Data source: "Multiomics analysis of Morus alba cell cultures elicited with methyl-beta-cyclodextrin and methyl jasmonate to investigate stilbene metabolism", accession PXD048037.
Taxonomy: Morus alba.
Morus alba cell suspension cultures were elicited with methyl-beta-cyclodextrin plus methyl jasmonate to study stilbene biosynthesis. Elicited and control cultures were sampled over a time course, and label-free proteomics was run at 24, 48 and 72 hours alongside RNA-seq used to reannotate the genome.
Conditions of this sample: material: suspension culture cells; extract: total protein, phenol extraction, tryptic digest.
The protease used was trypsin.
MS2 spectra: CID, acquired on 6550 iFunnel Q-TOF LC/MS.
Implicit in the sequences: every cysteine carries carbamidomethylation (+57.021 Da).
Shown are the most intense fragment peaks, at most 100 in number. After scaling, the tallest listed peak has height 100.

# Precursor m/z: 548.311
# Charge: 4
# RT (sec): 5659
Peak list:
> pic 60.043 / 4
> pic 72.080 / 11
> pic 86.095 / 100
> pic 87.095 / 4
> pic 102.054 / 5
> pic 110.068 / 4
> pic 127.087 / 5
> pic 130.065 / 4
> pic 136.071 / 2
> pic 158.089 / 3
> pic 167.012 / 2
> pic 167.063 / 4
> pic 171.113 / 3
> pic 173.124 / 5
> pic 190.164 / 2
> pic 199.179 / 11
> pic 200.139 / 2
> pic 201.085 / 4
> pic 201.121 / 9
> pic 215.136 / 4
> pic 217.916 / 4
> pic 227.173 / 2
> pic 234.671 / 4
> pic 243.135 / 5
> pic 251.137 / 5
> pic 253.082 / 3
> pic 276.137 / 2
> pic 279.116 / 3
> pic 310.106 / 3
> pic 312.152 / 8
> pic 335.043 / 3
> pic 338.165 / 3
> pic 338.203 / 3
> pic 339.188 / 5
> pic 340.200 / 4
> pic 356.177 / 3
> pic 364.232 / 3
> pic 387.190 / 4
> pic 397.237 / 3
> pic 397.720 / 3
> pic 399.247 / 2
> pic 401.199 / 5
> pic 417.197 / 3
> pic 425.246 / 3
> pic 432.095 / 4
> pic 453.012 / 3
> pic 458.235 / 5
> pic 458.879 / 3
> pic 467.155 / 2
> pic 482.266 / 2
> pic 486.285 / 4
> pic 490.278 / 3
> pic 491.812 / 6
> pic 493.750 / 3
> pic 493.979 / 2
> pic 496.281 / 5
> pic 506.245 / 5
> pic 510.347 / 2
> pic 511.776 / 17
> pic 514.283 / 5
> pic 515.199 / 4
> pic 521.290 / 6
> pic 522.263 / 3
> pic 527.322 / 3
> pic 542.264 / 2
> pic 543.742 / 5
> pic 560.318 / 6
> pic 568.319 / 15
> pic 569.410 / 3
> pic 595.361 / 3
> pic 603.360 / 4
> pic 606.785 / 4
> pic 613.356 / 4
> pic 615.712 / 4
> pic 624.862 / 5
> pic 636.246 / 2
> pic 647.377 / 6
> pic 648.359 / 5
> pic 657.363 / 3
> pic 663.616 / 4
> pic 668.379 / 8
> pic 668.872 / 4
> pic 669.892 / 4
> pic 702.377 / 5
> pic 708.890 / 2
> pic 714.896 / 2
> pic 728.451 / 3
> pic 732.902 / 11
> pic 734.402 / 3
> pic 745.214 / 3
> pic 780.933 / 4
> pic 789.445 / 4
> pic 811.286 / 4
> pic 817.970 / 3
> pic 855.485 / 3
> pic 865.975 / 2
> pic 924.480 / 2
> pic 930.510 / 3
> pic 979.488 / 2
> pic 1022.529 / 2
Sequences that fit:
1) LLSEAVLESIIGK[+43.0058]HGVSPAAR - 85%
PTMs: carbamylation on K13
Chemical formula: C96H164N28O30
Cleavages seen: 10 of 20
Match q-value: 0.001
Measured neutral mass: 2189.215 Da
Marked peaks: 86.095 imm L/I, 511.776 y10 2+, 568.319 y11 2+, 199.179 a2, 732.902 y14 2+, 72.080 imm V, 668.379 y13 2+, 496.281 b5-H2O, 514.283 b5, 102.054 imm E, 624.862 y12 2+, 243.135 internal LE, 613.356 b6, 780.933 y15-NH3 2+, 60.043 imm S, 387.190 internal SEAV, 110.068 imm H, 789.445 y15 2+, 171.113 internal AV, 397.720 y8 2+, 425.246 b4-H2O, 855.485 b8, 657.363 y7, 930.510 y18-NH3 2+, 227.173 b2, 1022.529 y10, 865.975 y17-NH3 2+